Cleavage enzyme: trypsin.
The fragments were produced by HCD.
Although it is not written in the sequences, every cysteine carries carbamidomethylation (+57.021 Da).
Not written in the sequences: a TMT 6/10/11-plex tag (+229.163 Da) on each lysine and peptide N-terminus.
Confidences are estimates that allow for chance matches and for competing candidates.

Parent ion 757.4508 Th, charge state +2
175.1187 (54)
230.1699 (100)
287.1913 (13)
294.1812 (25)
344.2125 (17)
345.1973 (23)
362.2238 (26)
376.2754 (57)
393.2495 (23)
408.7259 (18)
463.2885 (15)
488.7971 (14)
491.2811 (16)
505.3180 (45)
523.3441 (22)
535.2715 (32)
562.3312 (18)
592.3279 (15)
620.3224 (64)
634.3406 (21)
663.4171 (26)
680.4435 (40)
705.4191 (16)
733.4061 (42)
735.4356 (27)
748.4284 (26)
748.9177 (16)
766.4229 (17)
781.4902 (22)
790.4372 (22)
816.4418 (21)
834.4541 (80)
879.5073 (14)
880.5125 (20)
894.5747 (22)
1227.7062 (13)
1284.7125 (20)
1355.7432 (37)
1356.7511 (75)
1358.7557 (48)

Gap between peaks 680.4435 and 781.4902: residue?
The gap is 101.0467, which matches threonine (T), residue mass 101.0477.

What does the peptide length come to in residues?
Peptide length = 12 residues.

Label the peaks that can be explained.
ion	m/z
y1	175.1187
intact tag	230.1699
b1	287.1913
internal PPV	294.1812
b2	344.2125
internal PPVV	393.2495
a3	463.2885
b3	491.2811
a4	592.3279
b4	620.3224
y6-NH3	663.4171
y6	680.4435
b5	733.4061
y7	781.4902
b6-H2O	816.4418
b6	834.4541
y8	894.5747
y11	1227.7062

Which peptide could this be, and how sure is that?
GGFEITPPVVLR 99%

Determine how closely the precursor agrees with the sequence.
The mass error is +0.2 ppm, as the calculated m/z is 757.4506.

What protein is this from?
Nucleophosmin (NPM1, P06748, Homo sapiens), residues 90 to 101; it is shared, with other genes numbering 1.

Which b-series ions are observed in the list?
b1, b2, b3, b4, b5 and b6.